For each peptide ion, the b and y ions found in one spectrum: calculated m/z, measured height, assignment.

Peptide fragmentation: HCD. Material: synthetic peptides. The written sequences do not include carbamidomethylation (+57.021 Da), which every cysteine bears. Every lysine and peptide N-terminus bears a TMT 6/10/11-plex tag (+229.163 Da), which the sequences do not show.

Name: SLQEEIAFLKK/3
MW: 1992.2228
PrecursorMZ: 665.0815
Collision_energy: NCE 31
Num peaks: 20
317.202 42 b1
367.270 23 y2²⁺
376.276 100 y1
423.812 26 y3²⁺
430.286 42 b2
497.347 84 y4²⁺
532.865 50 y5²⁺
558.345 29 b3
589.407 72 y6²⁺
653.929 39 y7²⁺
687.387 34 b4
718.450 22 y8²⁺
733.534 19 y2
782.479 53 y9²⁺
809.484 56 b10²⁺
816.430 69 b5
839.021 33 y10²⁺
929.514 29 b6
993.686 21 y4
1000.551 31 b7

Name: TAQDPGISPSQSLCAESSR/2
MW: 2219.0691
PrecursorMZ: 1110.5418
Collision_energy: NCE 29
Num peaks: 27
331.218 6 b1
349.183 5 y3
402.255 6 b2
478.226 1 y4
530.314 10 b3
549.263 2 y5
645.341 100 b4
709.293 3 y6
742.393 1 b5
788.375 2 y15²⁺
799.415 3 b6
822.377 1 y7
909.409 2 y8
912.499 11 b7
999.531 10 b8
1037.468 1 y9
1221.553 13 y11
1308.585 16 y12
1311.674 2 b11
1421.669 2 y13
1478.690 2 y14
1511.790 2 b13
1575.743 85 y15
1690.770 3 y16
1818.829 2 y17
1871.901 2 b16
1889.866 2 y18

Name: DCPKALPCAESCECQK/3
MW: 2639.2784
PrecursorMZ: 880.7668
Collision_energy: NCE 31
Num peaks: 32
345.197 15 b1
376.276 19 y1
477.223 4 y5²⁺
480.273 8 b4²⁺
504.334 9 y2
505.228 6 b2
515.791 31 b5²⁺
572.333 100 b6²⁺
620.860 4 b7²⁺
664.365 17 y3
700.875 16 b8²⁺
736.394 14 b9²⁺
749.320 25 y10²⁺
793.408 13 y4
800.915 29 b10²⁺
805.862 2 y11²⁺
844.431 22 b11²⁺
924.446 6 b12²⁺
953.438 12 y5
959.538 5 b4
988.968 9 b13²⁺
1030.576 9 b5
1040.470 22 y6
1068.536 10 y14²⁺
1133.012 4 b15²⁺
1143.660 25 b6
1148.552 15 y15²⁺
1169.513 11 y7
1240.550 8 y8
1400.581 7 y9
1497.633 36 y10
1610.717 3 y11

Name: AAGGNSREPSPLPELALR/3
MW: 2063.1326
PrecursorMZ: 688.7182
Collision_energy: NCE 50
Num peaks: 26
175.119 100 y1
288.203 12 y2
301.207 48 b1
349.713 2 y6²⁺
359.240 9 y3
372.244 29 b2
422.235 13 b7²⁺
429.266 27 b3
472.324 29 y4
486.287 35 b4
486.757 11 b8²⁺
535.283 4 b9²⁺
578.799 25 b10²⁺
600.330 36 b5
627.325 5 b11²⁺
683.867 7 b12²⁺
687.362 18 b6
698.420 28 y6
732.394 2 b13²⁺
796.915 3 b14²⁺
811.504 3 y7
843.463 1 b7
908.556 9 y8
945.518 1 b17²⁺
995.588 3 y9
1092.641 9 y10

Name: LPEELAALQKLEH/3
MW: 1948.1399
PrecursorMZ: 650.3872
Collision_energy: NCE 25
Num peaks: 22
156.077 59 y1
285.119 16 y2
343.254 18 b1
398.203 19 y3
442.264 29 y5²⁺
498.806 16 y6²⁺
534.324 20 y7²⁺
569.843 7 y8²⁺
626.385 9 y9²⁺
698.392 17 b4
755.461 18 y4
776.479 37 b10²⁺
803.954 18 y12²⁺
811.476 11 b5
833.021 28 b11²⁺
882.513 12 b6
883.520 21 y5
897.542 100 b12²⁺
953.551 17 b7
996.604 8 y6
1066.635 5 b8
1067.641 7 y7

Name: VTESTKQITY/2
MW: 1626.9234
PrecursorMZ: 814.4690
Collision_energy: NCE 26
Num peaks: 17
283.129 2 y2
329.239 20 b1
430.286 5 b2
524.271 1 y4
552.837 14 b6²⁺
559.329 11 b3
616.866 34 b7²⁺
646.361 4 b4
673.408 100 b8²⁺
723.932 80 b9²⁺
747.409 3 b5
881.529 4 y5
982.577 4 y6
1069.609 13 y7
1104.667 2 b6
1198.652 7 y8
1299.699 26 y9

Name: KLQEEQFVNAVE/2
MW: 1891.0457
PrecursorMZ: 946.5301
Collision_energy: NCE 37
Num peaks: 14
148.060 3 y1
247.129 4 y2
587.428 12 b1
607.861 100 b6²⁺
681.395 49 b7²⁺
700.512 5 b2
730.929 18 b8²⁺
787.951 19 b9²⁺
823.469 3 b10²⁺
828.571 5 b3
957.613 5 b4
1086.656 9 b5
1214.714 8 b6
1361.783 3 b7

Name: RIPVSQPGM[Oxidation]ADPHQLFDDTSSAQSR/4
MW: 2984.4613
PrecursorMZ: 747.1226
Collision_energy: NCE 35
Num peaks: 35
175.119 25 y1
193.639 5 b1²⁺
262.151 9 y2
298.708 2 b3²⁺
348.242 7 b4²⁺
386.271 25 b1
390.210 7 y3
391.758 14 b5²⁺
455.787 50 b6²⁺
461.247 9 y4
499.355 14 b2
504.314 11 b7²⁺
532.824 52 b8²⁺
544.622 5 b13³⁺
548.279 11 y5
606.342 16 b9²⁺
635.311 25 y6
641.861 7 b10²⁺
695.477 11 b4
699.374 100 b11²⁺
736.358 86 y7
746.345 11 y13²⁺
747.900 14 b12²⁺
782.509 18 b5
794.871 14 y14²⁺
816.430 5 b13²⁺
851.385 68 y8
852.385 34 y15²⁺
910.567 52 b6
966.412 52 y9
1064.641 9 b8
1113.481 91 y10
1226.565 82 y11
1354.623 43 y12
1491.682 5 y13

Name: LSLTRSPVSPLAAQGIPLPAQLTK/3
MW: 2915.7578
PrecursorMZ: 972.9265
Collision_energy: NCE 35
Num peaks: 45
239.165 1 y2²⁺
343.254 8 b1
359.737 1 y4²⁺
376.276 21 y1
400.763 1 b5²⁺
430.286 4 b2
443.782 17 y6²⁺
444.279 6 b6²⁺
477.323 33 y2
500.324 2 y7²⁺
542.340 1 b8²⁺
543.370 3 b3
548.850 2 y8²⁺
585.856 4 b9²⁺
590.407 25 y3
634.382 4 b10²⁺
644.418 2 b4
690.924 22 b11²⁺
718.466 16 y4
726.443 40 b12²⁺
761.961 29 b13²⁺
789.503 11 y5
800.519 4 b5
825.511 2 y14²⁺
825.991 41 b14²⁺
854.501 100 b15²⁺
886.556 84 y6
887.551 21 b6
911.043 21 b16²⁺
959.570 3 b17²⁺
999.640 9 y7
1016.112 3 b18²⁺
1083.672 4 b8
1096.693 76 y8
1170.704 9 b9
1209.777 2 y9
1266.798 5 y10
1287.763 1 y23²⁺
1380.841 7 b11
1451.878 7 b12
1465.894 2 y12
1522.915 7 b13
1650.974 1 b14
1707.995 11 b15
1821.080 7 b16

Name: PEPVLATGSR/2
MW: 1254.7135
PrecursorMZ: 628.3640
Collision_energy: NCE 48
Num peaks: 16
175.119 81 y1
262.151 12 y2
319.172 20 y3
327.223 6 b1
420.220 16 y4
456.266 100 b2
491.257 17 y5
553.318 37 b3
604.341 15 y6
652.387 77 b4
703.410 5 y7
765.471 26 b5
800.462 58 y8
836.508 6 b6
929.505 3 y9
937.556 3 b7

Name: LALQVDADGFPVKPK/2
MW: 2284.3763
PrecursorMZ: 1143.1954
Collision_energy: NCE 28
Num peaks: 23
343.254 21 b1
376.276 12 y1
414.291 14 b2
473.328 98 y2
527.375 26 b3
615.902 18 y7²⁺
655.434 24 b4
708.934 29 y9²⁺
754.502 34 b5
830.586 31 y3
869.529 52 b6
907.035 45 b13²⁺
940.567 12 b7
972.072 12 y14²⁺
1026.708 79 y5
1055.593 100 b8
1112.615 13 b9
1230.797 97 y7
1259.683 51 b10
1345.824 8 y8
1416.861 33 y9
1455.804 16 b12
1531.888 17 y10

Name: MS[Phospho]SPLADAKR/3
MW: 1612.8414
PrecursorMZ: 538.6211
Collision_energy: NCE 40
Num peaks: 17
175.119 34 y1
266.692 2 y2²⁺
302.211 100 y3²⁺
359.724 7 y4²⁺
361.211 14 b1
395.243 3 y5²⁺
451.785 2 y6²⁺
500.311 28 y7²⁺
528.209 2 b2
543.827 18 y8²⁺
603.414 5 y3
615.241 5 b3
718.441 2 y4
789.478 2 y5
902.562 2 y6
999.615 4 y7
1011.442 2 b7